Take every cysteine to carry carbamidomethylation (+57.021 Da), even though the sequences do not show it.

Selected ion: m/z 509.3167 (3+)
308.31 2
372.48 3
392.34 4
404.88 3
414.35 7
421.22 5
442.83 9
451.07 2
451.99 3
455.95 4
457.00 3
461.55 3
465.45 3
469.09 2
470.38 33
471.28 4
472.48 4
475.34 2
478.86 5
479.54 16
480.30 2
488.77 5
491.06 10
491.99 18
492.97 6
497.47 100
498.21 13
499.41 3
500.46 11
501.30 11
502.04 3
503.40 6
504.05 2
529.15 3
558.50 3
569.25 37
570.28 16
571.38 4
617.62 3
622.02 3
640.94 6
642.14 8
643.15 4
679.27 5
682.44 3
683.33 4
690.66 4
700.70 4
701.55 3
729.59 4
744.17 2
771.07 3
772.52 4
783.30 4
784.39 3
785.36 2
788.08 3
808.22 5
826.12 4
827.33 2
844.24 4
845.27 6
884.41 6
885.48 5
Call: WLQTITTLPILVK, probability 99%
PTMs: none | Molecular formula: C74H124N16O18 | Precursor mass error: +0.2 ppm | Intensity explained: 31% | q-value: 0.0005 | Protein match: (S)-2-hydroxy-acid oxidase (KP509_30G034800, A0A8T2R368) | Location: 220-232 | Taxon: Ceratopteris richardii | Residues whose order the peaks leave open: W1-T4, P9-K13
Peak identities: y5 = 569.25, y6 +L = 682.44, y7 +T = 783.30, y8 +T = 884.41, y8^2 = 442.83, b4 = 529.15, b5 +I = 642.14, b7 +TT = 844.24, b8^2 +L = 479.54, b8-H2O^2 = 470.38, y5+i = 570.28, b5+i = 643.15, y7+i = 784.39

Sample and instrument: Sampled organism(s): Ceratopteris richardii. The sample: run type: fraction series; material: frond extract; extract: native extract, size exclusion chromatography. Digestion enzyme: trypsin. Instrument = Orbitrap Fusion. MS2 resolution: low (0.5 m/z tolerance).